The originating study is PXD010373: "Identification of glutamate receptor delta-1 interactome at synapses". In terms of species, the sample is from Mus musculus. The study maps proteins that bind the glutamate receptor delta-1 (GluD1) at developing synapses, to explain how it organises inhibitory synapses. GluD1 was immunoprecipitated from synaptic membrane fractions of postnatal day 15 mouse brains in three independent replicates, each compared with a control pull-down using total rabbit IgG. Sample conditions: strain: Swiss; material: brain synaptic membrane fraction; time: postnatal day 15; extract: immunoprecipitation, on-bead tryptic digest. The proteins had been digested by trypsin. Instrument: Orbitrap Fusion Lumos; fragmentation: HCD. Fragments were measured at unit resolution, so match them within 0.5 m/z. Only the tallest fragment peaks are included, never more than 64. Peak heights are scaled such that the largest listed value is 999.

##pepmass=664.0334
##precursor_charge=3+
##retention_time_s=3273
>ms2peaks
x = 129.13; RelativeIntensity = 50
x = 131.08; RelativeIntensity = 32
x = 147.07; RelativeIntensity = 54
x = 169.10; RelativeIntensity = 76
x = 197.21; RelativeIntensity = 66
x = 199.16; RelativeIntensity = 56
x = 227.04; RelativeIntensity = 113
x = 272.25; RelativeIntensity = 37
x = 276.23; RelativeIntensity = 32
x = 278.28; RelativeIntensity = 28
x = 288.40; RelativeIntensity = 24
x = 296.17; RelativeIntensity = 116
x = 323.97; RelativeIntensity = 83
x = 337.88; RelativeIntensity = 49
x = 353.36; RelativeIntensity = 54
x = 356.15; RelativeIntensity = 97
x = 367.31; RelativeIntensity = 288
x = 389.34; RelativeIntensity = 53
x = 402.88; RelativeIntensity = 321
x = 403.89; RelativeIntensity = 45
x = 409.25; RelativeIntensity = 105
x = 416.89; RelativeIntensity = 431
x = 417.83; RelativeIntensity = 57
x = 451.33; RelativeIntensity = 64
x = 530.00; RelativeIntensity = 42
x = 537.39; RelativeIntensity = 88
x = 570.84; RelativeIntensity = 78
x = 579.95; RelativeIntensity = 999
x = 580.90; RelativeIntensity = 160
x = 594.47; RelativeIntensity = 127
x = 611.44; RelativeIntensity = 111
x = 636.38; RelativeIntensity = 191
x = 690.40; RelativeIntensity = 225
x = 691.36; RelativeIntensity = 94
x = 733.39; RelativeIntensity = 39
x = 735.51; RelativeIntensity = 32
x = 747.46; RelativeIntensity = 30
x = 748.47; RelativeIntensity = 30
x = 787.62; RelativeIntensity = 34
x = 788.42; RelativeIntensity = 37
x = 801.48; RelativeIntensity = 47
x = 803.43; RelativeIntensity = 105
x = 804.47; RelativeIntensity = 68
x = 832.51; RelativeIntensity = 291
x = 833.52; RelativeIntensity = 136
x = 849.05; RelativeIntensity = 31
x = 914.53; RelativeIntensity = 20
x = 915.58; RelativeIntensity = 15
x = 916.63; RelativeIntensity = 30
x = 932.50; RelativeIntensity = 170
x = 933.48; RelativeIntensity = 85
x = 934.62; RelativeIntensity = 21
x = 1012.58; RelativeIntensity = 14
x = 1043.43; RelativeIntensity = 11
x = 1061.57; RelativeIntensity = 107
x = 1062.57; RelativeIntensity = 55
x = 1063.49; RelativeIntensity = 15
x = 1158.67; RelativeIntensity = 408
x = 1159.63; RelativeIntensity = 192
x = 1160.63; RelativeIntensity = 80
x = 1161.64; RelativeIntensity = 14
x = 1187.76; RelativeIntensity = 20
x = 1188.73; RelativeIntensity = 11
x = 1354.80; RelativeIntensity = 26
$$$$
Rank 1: SAHLKVPVPEEISVDLEK (almost certain, 99%)
Mods: none
Chemical formula: C89H148N22O29
Calculated monoisotopic mass: 1989.0783 Da
Precursor mass error: +0.1 ppm
Bond coverage: 14 of 17
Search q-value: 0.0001
From protein: Rho guanine nucleotide exchange factor 12 (Arhgef12, Q8R4H2)
Residues: 433-450
Protein's organism: Mus musculus
Observed mass: 1989.078 Da
Stretches of unproven order: S1-A2, S13-D15
Fragment annotation: 129.13: y1-H2O, 131.08: a2, 147.07: y1, 276.23: y2, 296.17: b3, 367.31: b7²⁺, 389.34: y3, 409.25: b4, 416.89: b8²⁺, 530.00: b10²⁺, 537.39: b5, 570.84: y10-H2O²⁺, 579.95: y10²⁺, 594.47: b11²⁺, 611.44: y16³⁺, 636.38: b6, 690.40: y6, 691.36: y6+i, 733.39: b7, 801.48: b15²⁺, 803.43: y7, 804.47: y7+i, 832.51: b8, 833.52: b8+i, 849.05: b16-H2O²⁺, 916.63: y16²⁺, 932.50: y8, 933.48: y8+i, 1061.57: y9, 1062.57: y9+i, 1158.67: y10, 1159.63: y10+i, 1187.76: b11, 1188.73: b11+i, 1354.80: y12